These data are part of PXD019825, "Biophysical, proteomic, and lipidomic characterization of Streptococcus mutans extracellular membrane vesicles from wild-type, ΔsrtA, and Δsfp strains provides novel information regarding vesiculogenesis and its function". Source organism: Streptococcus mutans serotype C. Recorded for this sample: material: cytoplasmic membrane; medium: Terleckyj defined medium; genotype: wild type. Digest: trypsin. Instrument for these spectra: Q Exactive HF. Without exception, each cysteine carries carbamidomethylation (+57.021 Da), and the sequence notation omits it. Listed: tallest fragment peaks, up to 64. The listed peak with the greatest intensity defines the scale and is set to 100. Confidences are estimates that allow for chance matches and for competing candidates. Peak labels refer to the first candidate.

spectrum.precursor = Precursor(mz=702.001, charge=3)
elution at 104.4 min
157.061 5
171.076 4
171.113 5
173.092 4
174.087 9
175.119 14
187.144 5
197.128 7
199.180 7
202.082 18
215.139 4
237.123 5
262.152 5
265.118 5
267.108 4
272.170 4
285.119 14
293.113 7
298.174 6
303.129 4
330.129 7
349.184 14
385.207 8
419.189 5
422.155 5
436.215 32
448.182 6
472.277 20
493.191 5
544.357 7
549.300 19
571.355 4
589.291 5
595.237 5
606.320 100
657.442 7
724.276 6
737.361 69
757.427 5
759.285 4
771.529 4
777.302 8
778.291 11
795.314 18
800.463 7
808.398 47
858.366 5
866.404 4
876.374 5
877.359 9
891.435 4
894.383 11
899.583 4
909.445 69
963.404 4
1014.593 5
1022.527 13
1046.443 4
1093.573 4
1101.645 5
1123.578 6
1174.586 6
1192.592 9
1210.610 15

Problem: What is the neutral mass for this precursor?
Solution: With 1.00728 as the proton mass, (m/z − 1.00728) × 3 = 2102.981 Da.

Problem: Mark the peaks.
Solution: {"int. AV": 171.113, "int. TA": 173.092, "a2": 174.087, "y1": 175.119, "int. TL-CO": 187.144, "int. TL-H2O": 197.128, "b2": 202.082, "int. TL": 215.139, "int. TY-CO": 237.123, "y2": 262.152, "int. TY": 265.118, "b3-H2O": 285.119, "int. YE": 293.113, "b3": 303.129, "int. EEA": 330.129, "y3": 349.184, "y4-NH3": 419.189, "int. YEE": 422.155, "y4": 436.215, "b4-H2O": 448.182, "int. YEEA": 493.191, "y5": 549.300, "y6-NH3": 589.291, "b5": 595.237, "y6": 606.320, "b6": 724.276, "y7": 737.361, "b7-H2O": 777.302, "b7-NH3": 778.291, "b7": 795.314, "y8": 808.398, "b8-H2O": 876.374, "b8-NH3": 877.359, "y9-H2O": 891.435, "b8": 894.383, "y9": 909.445, "b9-H2O": 963.404, "y10": 1022.527, "y11": 1123.578, "y12-H2O": 1192.592, "y12": 1210.610}

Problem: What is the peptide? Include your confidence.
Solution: NSTYEEAVSTLTAMGISSSR
Conf.: 99%

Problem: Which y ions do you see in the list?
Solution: y1, y2, y3, y4, y5, y6, y7, y8, y9, y10, y11 and y12.

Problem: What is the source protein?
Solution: Serine/threonine-protein kinase StkP (pknB, A0AAX1K050), residues 513 to 532.